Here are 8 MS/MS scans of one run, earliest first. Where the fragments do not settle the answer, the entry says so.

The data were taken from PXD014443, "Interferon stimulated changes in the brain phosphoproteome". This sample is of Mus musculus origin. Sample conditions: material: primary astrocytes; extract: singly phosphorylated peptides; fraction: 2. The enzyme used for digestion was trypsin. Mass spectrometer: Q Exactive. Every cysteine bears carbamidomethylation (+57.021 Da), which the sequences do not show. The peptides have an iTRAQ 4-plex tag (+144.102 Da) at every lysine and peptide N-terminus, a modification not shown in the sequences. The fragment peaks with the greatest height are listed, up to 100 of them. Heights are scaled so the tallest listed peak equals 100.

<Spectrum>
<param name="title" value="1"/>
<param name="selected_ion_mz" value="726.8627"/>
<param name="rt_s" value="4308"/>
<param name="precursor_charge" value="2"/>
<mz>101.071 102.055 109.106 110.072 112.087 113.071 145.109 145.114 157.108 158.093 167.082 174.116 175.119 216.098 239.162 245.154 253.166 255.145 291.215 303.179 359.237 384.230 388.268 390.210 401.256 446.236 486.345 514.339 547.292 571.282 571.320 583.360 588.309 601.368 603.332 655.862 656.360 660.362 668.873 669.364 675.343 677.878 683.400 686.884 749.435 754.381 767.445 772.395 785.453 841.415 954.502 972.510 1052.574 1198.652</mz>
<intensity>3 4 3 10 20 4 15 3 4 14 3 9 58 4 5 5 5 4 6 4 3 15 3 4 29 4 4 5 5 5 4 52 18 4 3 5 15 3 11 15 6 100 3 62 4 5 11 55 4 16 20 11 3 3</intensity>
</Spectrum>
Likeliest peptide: GTSPTRGT(ph)APGAR, likely; GTSPT(ph)RGTAPGAR, long shot
The peaks do not settle the modification site.
From protein: Protein FAM117B (Fam117b, Q3U3E2)
Peak labels (top candidate): imm. R-NH3 at 112.087, tag ion at 145.109, y1-H2O at 157.108, y1-NH3 at 158.093, y1 at 175.119, b2 at 303.179, b3 at 390.210, b5 at 588.309, parent-H3PO4(2+) at 677.878, b10-H3PO4 at 1052.574

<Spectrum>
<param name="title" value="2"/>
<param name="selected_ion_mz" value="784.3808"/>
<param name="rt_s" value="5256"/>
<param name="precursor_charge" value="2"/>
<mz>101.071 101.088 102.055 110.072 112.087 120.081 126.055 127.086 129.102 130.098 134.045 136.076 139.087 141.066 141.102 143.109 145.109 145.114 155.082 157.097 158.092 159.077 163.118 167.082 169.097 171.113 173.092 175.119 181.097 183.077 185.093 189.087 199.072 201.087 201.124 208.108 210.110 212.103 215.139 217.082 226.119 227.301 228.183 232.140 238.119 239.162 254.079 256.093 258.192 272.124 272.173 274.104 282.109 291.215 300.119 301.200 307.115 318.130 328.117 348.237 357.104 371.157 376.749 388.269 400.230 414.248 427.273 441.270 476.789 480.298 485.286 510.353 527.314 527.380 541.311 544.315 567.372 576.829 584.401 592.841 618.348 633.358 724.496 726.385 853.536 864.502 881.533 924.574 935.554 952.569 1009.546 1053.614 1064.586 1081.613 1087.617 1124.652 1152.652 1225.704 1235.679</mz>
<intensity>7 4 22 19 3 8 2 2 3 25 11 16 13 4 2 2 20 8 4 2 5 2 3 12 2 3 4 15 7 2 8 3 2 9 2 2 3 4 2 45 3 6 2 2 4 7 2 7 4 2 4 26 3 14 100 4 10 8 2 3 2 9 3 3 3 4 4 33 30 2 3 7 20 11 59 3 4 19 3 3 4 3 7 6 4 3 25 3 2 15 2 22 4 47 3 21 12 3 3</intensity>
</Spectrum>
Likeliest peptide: LIRGPAEAEAT(ph)TD, toss-up; LIRGPAEAEATT(ph)D, toss-up
The peaks do not settle the modification site.
From protein: Twinfilin-1 (Twf1, Q91YR1)
Peak labels (top candidate): imm. E at 102.055, imm. R-NH3 at 112.087, y1 at 134.045, tag ion at 145.109, y2-H2O at 217.082, int. GPA at 226.119, b1 at 258.192, int. AEA at 272.124, y3-H3PO4 at 318.130, b6(2+) at 376.749, b7(2+) at 441.270, b8(2+) at 476.789, b3-NH3 at 510.353, b3 at 527.380, b9(2+) at 541.311, b4-NH3 at 567.372, b10(2+) at 576.829, b4 at 584.401, b11-H3PO4(2+) at 618.348, a7 at 853.536, b7-NH3 at 864.502, b7 at 881.533, a8 at 924.574, b8 at 952.569, a9 at 1053.614, b9-NH3 at 1064.586, b9 at 1081.613, a10 at 1124.652, b10 at 1152.652, b11-H3PO4 at 1235.679

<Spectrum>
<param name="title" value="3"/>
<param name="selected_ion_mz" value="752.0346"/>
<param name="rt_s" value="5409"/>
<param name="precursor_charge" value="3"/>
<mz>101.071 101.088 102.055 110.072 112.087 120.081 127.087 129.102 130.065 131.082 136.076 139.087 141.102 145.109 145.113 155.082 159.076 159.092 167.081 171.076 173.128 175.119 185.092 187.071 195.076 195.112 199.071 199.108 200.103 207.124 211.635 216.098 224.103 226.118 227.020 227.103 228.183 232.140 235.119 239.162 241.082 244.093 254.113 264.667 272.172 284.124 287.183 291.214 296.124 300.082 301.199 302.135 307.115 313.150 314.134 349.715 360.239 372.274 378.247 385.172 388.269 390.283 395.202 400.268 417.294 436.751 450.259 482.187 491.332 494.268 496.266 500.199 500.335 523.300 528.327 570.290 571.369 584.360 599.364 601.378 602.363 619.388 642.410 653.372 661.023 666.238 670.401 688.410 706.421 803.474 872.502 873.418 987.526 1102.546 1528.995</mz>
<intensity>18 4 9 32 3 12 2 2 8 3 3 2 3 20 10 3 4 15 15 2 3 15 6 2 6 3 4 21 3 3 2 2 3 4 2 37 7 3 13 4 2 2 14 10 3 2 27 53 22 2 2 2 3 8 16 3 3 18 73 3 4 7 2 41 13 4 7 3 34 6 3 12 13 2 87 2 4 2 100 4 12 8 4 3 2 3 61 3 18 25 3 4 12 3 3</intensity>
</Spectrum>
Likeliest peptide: AALQAAPESADDS(ph)PSQLSK, near certain
Modified residues: phosphorylation on S13
Formula: C86[13C]6H153N24[15N]2O37P
Mass error: +2.2 ppm
Matched intensity: 75%
From protein: Forkhead box protein O3 (Foxo3, Q9WVH4)
Peak labels: imm. Q at 101.071, imm. E at 102.055, int. SA-CO at 131.082, tag ion at 145.109, int. SA at 159.076, int. PS-H2O at 167.081, int. PS at 185.092, int. AD at 187.071, int. PE-CO at 199.108, int. QA at 200.103, int. SQ at 216.098, int. PE at 227.103, b2 at 287.183, y1 at 291.214, int. PES-H2O at 296.124, int. PSQ at 313.150, int. PES at 314.134, y2-H2O at 360.239, a3 at 372.274, y2 at 378.247, int. APES at 385.172, b3 at 400.268, y7-H3PO4(2+) at 436.751, y3 at 491.332, y8-H3PO4(2+) at 494.268, int. PESAD at 500.199, a4 at 500.335, b4 at 528.327, a5 at 571.369, b5 at 599.364, y4-H2O at 601.378, y4-NH3 at 602.363, y4 at 619.388, a6 at 642.410, b6-NH3 at 653.372, b6 at 670.401, y5-H2O at 688.410, y5 at 706.421, y6 at 803.474, y7-H3PO4 at 872.502, y8-H3PO4 at 987.526, y9-H3PO4 at 1102.546

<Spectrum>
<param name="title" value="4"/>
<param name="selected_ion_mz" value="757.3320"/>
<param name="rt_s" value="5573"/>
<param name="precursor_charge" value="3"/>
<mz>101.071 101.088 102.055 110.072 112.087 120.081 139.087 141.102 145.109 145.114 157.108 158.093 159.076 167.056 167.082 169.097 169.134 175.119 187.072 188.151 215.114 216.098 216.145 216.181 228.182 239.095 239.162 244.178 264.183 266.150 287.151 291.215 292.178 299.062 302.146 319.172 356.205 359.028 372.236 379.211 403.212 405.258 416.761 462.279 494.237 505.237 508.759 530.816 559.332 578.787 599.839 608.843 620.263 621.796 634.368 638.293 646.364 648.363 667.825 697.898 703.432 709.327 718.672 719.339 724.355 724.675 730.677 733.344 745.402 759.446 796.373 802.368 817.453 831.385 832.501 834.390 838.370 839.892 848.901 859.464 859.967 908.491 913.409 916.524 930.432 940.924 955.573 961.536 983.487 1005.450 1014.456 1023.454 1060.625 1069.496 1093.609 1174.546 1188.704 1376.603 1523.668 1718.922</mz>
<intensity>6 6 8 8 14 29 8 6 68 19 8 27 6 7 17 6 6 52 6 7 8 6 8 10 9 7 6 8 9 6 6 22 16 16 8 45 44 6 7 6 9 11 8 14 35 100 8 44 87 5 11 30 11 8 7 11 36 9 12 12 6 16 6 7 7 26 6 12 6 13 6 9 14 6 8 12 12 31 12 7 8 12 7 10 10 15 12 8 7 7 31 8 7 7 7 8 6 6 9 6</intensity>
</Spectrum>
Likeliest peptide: FSDSGAETFRQS(ph)LDGESGR, near certain
Modified residues: phosphorylation on S12
Formula: C88[13C]3H141N27[15N]O38P
Mass error: -1.3 ppm
Matched intensity: 44%
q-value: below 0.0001
From protein: Capping protein-inhibiting regulator of actin dynamics (Cracd, Q5PR69)
Peak labels: imm. Q at 101.071, imm. E at 102.055, imm. R-NH3 at 112.087, imm. F at 120.081, tag ion at 145.109, y1-H2O at 157.108, y1-NH3 at 158.093, y1 at 175.119, y2-NH3 at 215.114, y4-NH3(2+) at 216.098, a1 at 264.183, b1 at 292.178, y3-NH3 at 302.146, y3 at 319.172, b2 at 379.211, b3 at 494.237, y5 at 505.237, y6 at 620.263, b10(2+) at 621.796, b5 at 638.293, y12-H3PO4(2+) at 667.825, b6 at 709.327, parent-H3PO4(3+) at 724.675, y7 at 733.344, y15-H3PO4(2+) at 796.373, y8-H3PO4 at 802.368, b14-H3PO4(2+) at 834.390, b7 at 838.370, y16-H3PO4(2+) at 839.892, y9-H3PO4 at 930.432, y18-H3PO4(2+) at 940.924

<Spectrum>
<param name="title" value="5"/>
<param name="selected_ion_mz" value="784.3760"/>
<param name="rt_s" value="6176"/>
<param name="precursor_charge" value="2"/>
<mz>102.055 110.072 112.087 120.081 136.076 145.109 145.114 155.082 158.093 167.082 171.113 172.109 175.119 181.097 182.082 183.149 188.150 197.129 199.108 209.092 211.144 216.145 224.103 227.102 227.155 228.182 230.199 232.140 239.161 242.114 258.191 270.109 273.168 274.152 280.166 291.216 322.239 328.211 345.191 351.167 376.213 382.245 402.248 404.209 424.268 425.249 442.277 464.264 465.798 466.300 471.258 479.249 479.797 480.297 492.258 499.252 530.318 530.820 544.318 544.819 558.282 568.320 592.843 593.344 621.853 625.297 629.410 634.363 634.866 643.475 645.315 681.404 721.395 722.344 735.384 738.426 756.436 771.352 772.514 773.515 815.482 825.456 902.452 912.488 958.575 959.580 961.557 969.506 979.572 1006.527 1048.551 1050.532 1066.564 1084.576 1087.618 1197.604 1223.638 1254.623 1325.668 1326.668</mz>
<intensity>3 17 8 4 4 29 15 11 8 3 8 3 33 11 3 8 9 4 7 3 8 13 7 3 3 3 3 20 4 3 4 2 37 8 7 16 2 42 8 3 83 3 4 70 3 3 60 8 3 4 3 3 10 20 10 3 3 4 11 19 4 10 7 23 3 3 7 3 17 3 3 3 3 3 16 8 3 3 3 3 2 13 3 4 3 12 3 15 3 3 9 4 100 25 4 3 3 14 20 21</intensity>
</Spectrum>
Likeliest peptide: AGMPGSSGLGS(ph)PLGR, near certain
Modified residues: phosphorylation on S11
Formula: C59[13C]3H107N19[15N]O23PS
Mass error: +1.7 ppm
Matched intensity: 56%
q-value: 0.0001
From protein: Bridge-like lipid transfer protein family member 1 (Bltp1, A2AAE1)
Peak labels: imm. R-NH3 at 112.087, tag ion at 145.109, int. PG at 155.082, y1-NH3 at 158.093, int. GL at 171.113, y1 at 175.119, int. PL-CO at 183.149, a1 at 188.150, int. PL at 211.144, b1 at 216.145, int. PGS-H2O at 224.103, y2 at 232.140, int. PGS at 242.114, b2 at 273.168, a3 at 376.213, b3 at 404.209, y4-H2O at 424.268, y4-NH3 at 425.249, y4 at 442.277, int. PGSSGL at 499.252, b5 at 558.282, y6-H3PO4 at 568.320, b6 at 645.315, y7-H3PO4 at 681.404, parent-H3PO4(2+) at 735.384, y8-H3PO4 at 738.426, b8-H2O at 771.352, y9-H3PO4 at 825.456, b9 at 902.452, y10-H3PO4 at 912.488, y11-H3PO4 at 969.506, y12-H3PO4 at 1066.564, y13-H3PO4 at 1197.604, y14-H3PO4 at 1254.623

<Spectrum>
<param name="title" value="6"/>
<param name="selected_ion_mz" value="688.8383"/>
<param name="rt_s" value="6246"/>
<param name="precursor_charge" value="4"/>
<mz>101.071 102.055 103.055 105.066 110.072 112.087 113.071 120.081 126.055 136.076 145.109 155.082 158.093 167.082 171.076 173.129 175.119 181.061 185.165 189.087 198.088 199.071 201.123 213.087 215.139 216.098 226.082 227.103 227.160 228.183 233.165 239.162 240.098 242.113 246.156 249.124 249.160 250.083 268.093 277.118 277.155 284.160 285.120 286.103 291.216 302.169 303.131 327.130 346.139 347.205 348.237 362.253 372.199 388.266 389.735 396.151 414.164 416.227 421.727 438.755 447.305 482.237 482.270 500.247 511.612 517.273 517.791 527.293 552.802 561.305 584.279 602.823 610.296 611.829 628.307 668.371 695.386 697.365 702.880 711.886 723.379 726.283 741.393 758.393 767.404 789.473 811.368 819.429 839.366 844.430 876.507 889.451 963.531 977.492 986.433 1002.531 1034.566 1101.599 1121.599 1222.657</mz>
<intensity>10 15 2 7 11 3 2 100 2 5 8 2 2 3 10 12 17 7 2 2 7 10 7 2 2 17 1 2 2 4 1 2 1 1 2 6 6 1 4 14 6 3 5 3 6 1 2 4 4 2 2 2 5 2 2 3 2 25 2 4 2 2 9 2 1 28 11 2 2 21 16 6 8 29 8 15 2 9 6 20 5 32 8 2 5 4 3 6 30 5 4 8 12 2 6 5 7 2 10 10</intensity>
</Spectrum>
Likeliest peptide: TTS(ph)PDLFESQSLTSASSKPSSAR, near certain
Modified residues: phosphorylation on S3
Formula: C107[13C]6H187N30[15N]2O45P
Mass error: +1.2 ppm
Matched intensity: 75%
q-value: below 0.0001
From protein: Epsin-2 (Epn2, Q8CHU3)
Peak labels: imm. Q at 101.071, imm. E at 102.055, imm. R-NH3 at 112.087, imm. F at 120.081, tag ion at 145.109, y1-NH3 at 158.093, int. TS-H2O at 171.076, int. SL-CO at 173.129, y1 at 175.119, int. TS at 189.087, int. SQ-H2O at 198.088, int. SL at 201.123, int. PD at 213.087, int. LT at 215.139, int. SQ at 216.098, b1 at 246.156, int. FE-CO at 249.124, int. FE at 277.118, int. SLT-H2O at 284.160, int. SQS-H2O at 285.120, int. SLT at 302.169, int. SQS at 303.131, b2 at 347.205, b3-H3PO4 at 416.227, y7(2+) at 438.755, y8(2+) at 482.270, y5-NH3 at 500.247, y5 at 517.273, y9(2+) at 517.791, y10(2+) at 561.305, y11-H2O(2+) at 602.823, y11(2+) at 611.829, b5-H3PO4 at 628.307, y12(2+) at 668.371, y13-H2O(2+) at 702.880, y13(2+) at 711.886, b5 at 726.283, b6-H3PO4 at 741.393, y14-NH3(2+) at 767.404, y6 at 789.473, a6 at 811.368, y15(2+) at 819.429, b6 at 839.366, y7 at 876.507, y8 at 963.531, b7 at 986.433, y9 at 1034.566, y10 at 1121.599, y11 at 1222.657

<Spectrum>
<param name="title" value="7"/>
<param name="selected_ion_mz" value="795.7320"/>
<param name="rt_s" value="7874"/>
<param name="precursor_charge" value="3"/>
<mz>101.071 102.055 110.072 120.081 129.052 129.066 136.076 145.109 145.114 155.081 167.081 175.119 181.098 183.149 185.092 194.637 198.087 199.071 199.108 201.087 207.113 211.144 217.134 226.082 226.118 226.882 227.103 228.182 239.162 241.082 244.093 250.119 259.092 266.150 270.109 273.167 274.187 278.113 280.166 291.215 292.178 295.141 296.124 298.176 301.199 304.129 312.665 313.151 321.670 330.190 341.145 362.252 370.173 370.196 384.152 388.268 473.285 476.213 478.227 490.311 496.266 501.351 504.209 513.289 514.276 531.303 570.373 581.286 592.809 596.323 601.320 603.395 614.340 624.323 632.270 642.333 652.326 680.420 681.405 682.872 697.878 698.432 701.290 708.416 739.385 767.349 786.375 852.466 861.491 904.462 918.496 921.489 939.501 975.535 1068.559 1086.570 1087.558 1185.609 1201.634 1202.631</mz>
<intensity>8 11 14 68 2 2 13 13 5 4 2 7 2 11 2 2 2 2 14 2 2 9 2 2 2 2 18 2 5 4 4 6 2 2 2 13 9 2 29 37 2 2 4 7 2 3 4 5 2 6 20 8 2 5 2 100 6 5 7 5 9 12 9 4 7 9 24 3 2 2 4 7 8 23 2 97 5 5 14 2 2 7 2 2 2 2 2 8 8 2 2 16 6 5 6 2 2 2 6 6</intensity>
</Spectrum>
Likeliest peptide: QGPSQPLSFPENYQS(ph)LPK, near certain
Modified residues: phosphorylation on S15
Formula: C99[13C]6H162N25[15N]2O34P
Mass error: +3.5 ppm
Matched intensity: 78%
From protein: Pleckstrin homology domain-containing family A member 7 (Plekha7, Q3UIL6)
Peak labels: imm. Q at 101.071, imm. E at 102.055, imm. F at 120.081, imm. Y at 136.076, tag ion at 145.109, int. GP at 155.081, int. PS-H2O at 167.081, int. PL-CO at 183.149, int. PS at 185.092, y2(2+) at 194.637, int. PE-CO at 199.108, int. PL at 211.144, int. EN-H2O at 226.082, int. QP at 226.118, int. PE at 227.103, int. EN at 244.093, int. NY-CO at 250.119, b1 at 273.167, y1-NH3 at 274.187, int. NY at 278.113, int. PLS-H2O at 280.166, y1 at 291.215, int. PSQ-H2O at 295.141, int. PLS at 298.176, int. PSQ at 313.151, b2 at 330.190, int. PEN at 341.145, int. GPSQ at 370.173, y2 at 388.268, b4-H2O at 496.266, y3 at 501.351, int. PENY at 504.209, b4 at 514.276, y4-H3PO4 at 570.373, y9-H3PO4(2+) at 601.320, a5 at 614.340, b5-H2O at 624.323, int. PENYQ at 632.270, b5 at 642.333, y5-H3PO4 at 698.432, b6 at 739.385, b7 at 852.466, y6-H3PO4 at 861.491, b8-H2O at 921.489, b8 at 939.501, y7-H3PO4 at 975.535, b9-H2O at 1068.559, b9 at 1086.570, y9-H3PO4 at 1201.634, y9-H3PO4 13C at 1202.631

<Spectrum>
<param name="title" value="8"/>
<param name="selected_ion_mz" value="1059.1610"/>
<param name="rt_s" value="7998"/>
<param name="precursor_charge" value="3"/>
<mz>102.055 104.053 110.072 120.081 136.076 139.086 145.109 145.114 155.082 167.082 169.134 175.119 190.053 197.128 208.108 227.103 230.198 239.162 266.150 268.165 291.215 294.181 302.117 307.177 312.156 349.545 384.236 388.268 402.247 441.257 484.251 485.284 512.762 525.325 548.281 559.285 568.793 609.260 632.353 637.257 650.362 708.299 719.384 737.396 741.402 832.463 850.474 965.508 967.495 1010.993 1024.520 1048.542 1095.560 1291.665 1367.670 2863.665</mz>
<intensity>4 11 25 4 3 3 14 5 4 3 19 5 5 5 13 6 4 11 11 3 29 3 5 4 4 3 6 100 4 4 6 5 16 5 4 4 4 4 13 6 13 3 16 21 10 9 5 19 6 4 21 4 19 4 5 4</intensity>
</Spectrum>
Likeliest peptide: LGSTFSLDTSMTMNSS(ph)PVAGPESEHPK, toss-up; LGSTFSLDT(ph)SMTMNSSPVAGPESEHPK, long shot; LGSTFSLDTS(ph)MTMNSSPVAGPESEHPK, long shot; LGSTFSLDTSMT(ph)MNSSPVAGPESEHPK, long shot
The peaks do not settle the modification site.
From protein: E3 ubiquitin-protein ligase CBL (Cbl, P22682)
Peak labels (top candidate): imm. E at 102.055, imm. M at 104.053, imm. H at 110.072, imm. F at 120.081, tag ion at 145.109, int. GP at 155.082, int. PV-CO at 169.134, int. PV at 197.128, int. PE at 227.103, a1 at 230.198, int. PVA at 268.165, y1 at 291.215, b3-H2O at 384.236, y2 at 388.268, b3 at 402.247, y7(2+) at 484.251, b4-H2O at 485.284, y8(2+) at 512.762, y3 at 525.325, y9(2+) at 548.281, b5-H2O at 632.353, b5 at 650.362, b6-H2O at 719.384, b6 at 737.396, y5 at 741.402, b7-H2O at 832.463, b7 at 850.474, b8 at 965.508, y7 at 967.495, y8 at 1024.520, b9-H2O at 1048.542, y9 at 1095.560, y11 at 1291.665, b12-H2O at 1367.670